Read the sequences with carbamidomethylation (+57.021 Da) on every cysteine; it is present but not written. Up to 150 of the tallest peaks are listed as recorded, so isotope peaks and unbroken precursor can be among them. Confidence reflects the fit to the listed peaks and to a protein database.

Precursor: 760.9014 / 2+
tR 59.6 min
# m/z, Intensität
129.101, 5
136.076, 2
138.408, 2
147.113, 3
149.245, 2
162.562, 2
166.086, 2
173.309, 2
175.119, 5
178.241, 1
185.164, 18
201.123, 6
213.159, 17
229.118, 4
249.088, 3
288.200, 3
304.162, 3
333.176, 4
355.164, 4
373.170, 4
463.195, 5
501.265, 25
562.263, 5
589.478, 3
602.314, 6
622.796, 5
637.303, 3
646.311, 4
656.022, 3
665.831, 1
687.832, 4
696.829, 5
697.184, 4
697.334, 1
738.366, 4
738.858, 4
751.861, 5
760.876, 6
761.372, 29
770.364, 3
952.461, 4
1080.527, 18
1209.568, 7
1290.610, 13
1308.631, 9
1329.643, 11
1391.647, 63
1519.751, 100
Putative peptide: IVVEGAN[Ammonia-loss]GPVTPAADK
Probability correct: 0.70
Close rivals: another sequence or form (0.30)
Identified fragments:
129.101: y1-H2O
147.113: y1
185.164: a2
213.159: b2
333.176: y3
501.265: y5
602.314: y6
646.311: y14-NH3²⁺
952.461: y10
1080.527: y12
1209.568: y13
1308.631: y14

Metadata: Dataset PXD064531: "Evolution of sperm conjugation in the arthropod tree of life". Recorded for this sample: organism: Cuerna striata; material: spermatostyles (pooled from several males); extract: SDS-PAGE gel slice, in-gel tryptic digest; fraction: gel slice 3. Proteolysis was carried out with trypsin. Instrument for these spectra: Orbitrap Fusion Lumos.